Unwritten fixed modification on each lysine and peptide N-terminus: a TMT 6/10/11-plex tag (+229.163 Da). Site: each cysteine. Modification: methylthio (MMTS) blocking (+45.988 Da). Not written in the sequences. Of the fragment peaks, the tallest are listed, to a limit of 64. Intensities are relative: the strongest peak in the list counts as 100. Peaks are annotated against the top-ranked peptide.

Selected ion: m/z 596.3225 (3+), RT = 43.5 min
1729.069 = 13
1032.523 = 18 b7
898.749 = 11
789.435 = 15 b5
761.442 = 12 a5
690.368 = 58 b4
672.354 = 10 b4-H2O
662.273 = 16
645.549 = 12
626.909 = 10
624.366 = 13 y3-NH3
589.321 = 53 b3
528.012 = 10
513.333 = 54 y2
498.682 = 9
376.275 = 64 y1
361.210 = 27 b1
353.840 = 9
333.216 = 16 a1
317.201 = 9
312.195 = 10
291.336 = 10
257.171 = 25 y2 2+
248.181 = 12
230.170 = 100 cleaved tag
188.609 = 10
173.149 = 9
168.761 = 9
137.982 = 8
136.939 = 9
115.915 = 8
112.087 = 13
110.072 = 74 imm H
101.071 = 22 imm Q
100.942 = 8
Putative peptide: MLDTVQDNQHK (0.99)
Modifications: only the fixed ones
Formula: C70[13C]8H129N19[15N]2O24S
Precursor error: +0.4 ppm
Matched intensity: 73%
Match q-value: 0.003
Protein: Caveolae associated protein 2 (CAVIN2, G1TEA3)
Position in protein: 68-78
Observed mass: 1785.946 Da

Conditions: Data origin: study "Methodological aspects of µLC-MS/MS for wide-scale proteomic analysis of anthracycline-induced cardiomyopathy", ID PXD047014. The sample was taken from Oryctolagus cuniculus. Sample details: strain: New Zealand White; material: left ventricular myocardium; tmt channels: daunorubicin-treated and saline control, 3 animals each. Proteolysis: trypsin. MS instrument: Q Exactive | fragmentation: HCD.